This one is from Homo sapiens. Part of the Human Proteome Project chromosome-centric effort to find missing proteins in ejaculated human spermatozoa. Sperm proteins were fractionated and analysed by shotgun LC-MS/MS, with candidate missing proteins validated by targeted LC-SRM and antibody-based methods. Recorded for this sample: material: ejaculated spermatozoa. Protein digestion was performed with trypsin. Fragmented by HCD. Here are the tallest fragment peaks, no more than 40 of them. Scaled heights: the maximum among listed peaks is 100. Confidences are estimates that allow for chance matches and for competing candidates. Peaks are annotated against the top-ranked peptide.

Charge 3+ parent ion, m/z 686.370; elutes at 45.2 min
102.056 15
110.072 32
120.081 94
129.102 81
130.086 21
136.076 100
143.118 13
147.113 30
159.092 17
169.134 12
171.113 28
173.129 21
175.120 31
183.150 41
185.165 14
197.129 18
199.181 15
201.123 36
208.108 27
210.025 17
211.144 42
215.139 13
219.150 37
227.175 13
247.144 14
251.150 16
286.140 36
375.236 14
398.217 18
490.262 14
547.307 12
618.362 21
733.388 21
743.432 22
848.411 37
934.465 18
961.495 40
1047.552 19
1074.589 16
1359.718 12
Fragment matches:
  175.120 y1
  375.236 y3
  490.262 y4
  618.362 y5
  733.388 y6
  848.411 y7
  961.495 y8
  1074.589 y9
  1359.718 y12
  286.140 b2
Peptide: [Acetyl]-DKTVVLGDLLIDDKDTVR
P(correct): 0.90
Modifications: acetylation on the N-terminus | Molecular formula: C89H153N23O32 | Share of listed intensity explained: 22% | Bonds covered: 10 of 17 | Taxon: Homo sapiens | Observed mass: 2056.088 Da | Order taken from the database: D1-K2, T3-L6, G7-L9, T16-V17